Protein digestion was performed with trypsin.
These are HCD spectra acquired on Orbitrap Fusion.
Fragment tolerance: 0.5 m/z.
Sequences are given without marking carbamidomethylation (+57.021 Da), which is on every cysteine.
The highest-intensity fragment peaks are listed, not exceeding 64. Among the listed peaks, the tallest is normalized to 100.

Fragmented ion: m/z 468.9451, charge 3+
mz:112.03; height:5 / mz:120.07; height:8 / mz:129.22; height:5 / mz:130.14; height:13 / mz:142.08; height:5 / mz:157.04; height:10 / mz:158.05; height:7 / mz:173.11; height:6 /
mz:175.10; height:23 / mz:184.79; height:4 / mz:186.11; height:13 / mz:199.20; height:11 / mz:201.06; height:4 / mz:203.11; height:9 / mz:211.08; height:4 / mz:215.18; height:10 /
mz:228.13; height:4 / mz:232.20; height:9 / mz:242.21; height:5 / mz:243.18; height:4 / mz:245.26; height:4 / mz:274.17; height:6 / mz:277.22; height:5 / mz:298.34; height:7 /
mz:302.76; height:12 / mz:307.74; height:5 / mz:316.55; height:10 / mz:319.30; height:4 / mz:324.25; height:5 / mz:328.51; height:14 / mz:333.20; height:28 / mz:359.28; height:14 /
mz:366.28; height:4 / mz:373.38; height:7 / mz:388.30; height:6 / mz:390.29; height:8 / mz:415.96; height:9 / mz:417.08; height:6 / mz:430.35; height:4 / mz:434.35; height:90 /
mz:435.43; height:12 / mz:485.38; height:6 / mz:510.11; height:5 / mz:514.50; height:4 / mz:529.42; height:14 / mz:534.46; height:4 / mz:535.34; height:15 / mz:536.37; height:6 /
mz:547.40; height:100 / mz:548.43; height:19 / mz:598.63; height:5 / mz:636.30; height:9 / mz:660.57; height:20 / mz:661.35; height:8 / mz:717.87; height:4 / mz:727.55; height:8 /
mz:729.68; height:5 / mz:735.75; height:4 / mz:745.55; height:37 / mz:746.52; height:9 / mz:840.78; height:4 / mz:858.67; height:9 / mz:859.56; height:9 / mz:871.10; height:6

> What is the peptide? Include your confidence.
TTGKFPLILTTGR [high]

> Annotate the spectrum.
120.07 immonium F | 175.10 y1 | 203.11 b2 | 215.18 y2-NH3 | 232.20 y2 | 242.21 b3-H2O | 333.20 y3 | 373.38 b7 2+ | 388.30 b4 | 434.35 y4 | 435.43 y4 isotope | 529.42 y5-H2O | 535.34 b5 | 536.37 b5 isotope | 547.40 y5 | 548.43 y5 isotope | 660.57 y6 | 727.55 b7-H2O | 745.55 b7 | 746.52 b7 isotope | 858.67 b8